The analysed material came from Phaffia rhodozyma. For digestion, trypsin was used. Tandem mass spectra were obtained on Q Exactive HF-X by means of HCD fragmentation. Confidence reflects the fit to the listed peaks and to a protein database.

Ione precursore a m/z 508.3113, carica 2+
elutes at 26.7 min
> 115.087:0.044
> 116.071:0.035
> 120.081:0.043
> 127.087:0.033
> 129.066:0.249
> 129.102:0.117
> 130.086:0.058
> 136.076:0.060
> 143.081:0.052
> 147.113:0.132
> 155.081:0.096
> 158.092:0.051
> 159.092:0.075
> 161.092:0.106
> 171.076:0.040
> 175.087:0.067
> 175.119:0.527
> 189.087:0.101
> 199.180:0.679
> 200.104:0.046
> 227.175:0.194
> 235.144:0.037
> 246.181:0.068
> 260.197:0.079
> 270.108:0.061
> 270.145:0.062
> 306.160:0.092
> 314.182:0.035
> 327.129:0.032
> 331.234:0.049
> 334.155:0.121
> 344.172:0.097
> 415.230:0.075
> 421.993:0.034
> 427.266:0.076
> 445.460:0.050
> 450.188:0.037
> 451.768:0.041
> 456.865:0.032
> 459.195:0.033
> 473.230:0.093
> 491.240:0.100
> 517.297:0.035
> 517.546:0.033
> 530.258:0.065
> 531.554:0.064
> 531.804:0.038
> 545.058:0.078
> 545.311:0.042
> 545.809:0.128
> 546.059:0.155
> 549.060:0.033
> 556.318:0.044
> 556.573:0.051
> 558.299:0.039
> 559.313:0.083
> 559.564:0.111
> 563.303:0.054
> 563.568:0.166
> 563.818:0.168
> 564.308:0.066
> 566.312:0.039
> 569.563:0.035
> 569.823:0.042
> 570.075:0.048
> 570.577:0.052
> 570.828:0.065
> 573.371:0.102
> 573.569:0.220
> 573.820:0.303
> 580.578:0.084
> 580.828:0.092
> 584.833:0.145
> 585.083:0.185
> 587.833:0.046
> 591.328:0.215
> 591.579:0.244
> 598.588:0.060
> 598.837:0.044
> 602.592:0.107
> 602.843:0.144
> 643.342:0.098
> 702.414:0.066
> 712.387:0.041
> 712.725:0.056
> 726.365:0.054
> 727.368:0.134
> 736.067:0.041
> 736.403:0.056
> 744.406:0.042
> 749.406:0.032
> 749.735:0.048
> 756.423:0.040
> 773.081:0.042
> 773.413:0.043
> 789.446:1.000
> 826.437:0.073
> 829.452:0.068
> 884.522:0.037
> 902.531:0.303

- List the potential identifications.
  ILSEK[GG]ALK, 99%

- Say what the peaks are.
  129.10 = y(1)-H2O+ | 130.09 = y(1)-NH3+ | 147.11 = y(1)+ | 199.18 = a(2)+ | 227.18 = b(2)+ | 260.20 = y(2)+ | 331.23 = y(3)+ | 427.27 = K[GG]AL internal | 451.77 = y(7)++ | 530.26 = SEK[GG]A internal | 573.37 = y(4)+ | 702.41 = y(5)+ | 756.42 = b(6)+ | 789.45 = y(6)+ | 884.52 = y(7)-H2O+ | 902.53 = y(7)+

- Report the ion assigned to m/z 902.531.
  Peak at m/z 902.531, assigned y(7)+: the last 7 residues (LSEKALK), charge 1+.